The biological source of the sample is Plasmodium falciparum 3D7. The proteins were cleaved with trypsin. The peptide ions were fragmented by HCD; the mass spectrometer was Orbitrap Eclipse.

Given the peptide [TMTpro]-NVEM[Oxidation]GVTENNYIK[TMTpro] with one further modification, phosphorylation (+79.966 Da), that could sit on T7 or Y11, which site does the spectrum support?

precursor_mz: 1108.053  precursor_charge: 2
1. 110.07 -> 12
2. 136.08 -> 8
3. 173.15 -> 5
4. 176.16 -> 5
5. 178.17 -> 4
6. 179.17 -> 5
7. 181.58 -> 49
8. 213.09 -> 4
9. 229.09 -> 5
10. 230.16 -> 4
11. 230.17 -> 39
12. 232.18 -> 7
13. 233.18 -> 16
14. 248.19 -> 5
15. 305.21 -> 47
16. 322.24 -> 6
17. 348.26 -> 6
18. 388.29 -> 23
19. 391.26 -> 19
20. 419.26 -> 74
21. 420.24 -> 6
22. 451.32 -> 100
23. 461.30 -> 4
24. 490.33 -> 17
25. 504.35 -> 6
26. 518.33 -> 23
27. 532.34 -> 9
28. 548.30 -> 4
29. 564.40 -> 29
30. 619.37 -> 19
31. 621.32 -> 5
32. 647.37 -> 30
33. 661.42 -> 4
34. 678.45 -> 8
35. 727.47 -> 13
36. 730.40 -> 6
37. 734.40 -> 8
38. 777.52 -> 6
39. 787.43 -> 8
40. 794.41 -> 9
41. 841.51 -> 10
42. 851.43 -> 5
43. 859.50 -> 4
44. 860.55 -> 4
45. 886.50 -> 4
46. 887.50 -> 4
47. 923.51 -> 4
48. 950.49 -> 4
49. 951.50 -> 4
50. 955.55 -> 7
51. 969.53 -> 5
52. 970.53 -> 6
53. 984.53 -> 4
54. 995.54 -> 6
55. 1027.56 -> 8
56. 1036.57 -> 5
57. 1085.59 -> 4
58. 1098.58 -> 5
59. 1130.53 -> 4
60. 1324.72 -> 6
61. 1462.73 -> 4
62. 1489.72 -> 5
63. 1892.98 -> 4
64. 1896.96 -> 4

Assigned site T7: [TMTpro]-NVEM[Oxidation]GVT[Phospho]ENNYIK[TMTpro]. The signal assigned to y3 at 727.47, y4 at 841.51 and y5 at 955.55 is compatible with T7 and not with Y11.

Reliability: confident, 99%
Annotated peaks: 451.32 = y1; 419.26 = b1; 305.21 = intact tag; 647.37 = b3; 564.40 = y2; 518.33 = b2; 391.26 = a1; 619.37 = a3; 490.33 = a2; 727.47 = y3; 841.51 = y4; 794.41 = b4; 787.43 = b5-CH4SO; 136.08 = immonium Y; 955.55 = y5; 730.40 = b4-CH4SO; 229.09 = internal NN; 851.43 = b5; 951.50 = b6 isotope; 950.49 = b6; 887.50 = b6-CH4SO isotope; 886.50 = b6-CH4SO